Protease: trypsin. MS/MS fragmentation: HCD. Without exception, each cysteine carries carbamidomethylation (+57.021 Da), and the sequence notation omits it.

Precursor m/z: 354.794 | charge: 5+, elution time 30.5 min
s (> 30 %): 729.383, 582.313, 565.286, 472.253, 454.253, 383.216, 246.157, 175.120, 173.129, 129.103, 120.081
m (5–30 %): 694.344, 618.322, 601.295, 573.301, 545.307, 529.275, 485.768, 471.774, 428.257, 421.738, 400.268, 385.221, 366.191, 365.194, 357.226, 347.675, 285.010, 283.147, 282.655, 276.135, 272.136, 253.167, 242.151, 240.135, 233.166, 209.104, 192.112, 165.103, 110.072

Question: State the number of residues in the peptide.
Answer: Length: 16 residues.

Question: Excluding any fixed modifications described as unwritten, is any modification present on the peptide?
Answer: Modifications to report: none.

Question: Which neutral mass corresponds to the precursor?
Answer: The m/z less the proton mass (1.00728), all multiplied by 5, is 1768.934 Da.

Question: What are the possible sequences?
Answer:
* ASLRDEKGALFQAHAR: confident, 99%

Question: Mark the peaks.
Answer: 110.072 = Imm-H; 120.081 = Imm-F; 175.120 = y(1); 192.112 = y(3)++; 209.104 = internal AH; 242.151 = internal GAL; 246.157 = y(2); 272.136 = internal RD; 276.135 = internal FQ; 283.147 = y(5)-NH3++; 357.226 = internal SLR; 365.194 = y(6)++; 366.191 = y(3)-NH3; 383.216 = y(3); 385.221 = internal LRD; 421.738 = y(7)++; 454.253 = y(4); 472.253 = internal SLRD; 485.768 = y(9)++; 529.275 = internal RDEK; 565.286 = y(5)-NH3; 582.313 = y(5); 729.383 = y(6)

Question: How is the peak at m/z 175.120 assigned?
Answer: For m/z 175.120, the assignment is y(1): the last residue (R), charge 1+.

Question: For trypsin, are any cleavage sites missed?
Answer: missed=2; after R4 and K7.

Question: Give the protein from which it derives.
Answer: Acyl-coenzyme A thioesterase 1 (ACOT1, Q86TX2), residues 36 to 51 (not unique: other genes encoding it, 1).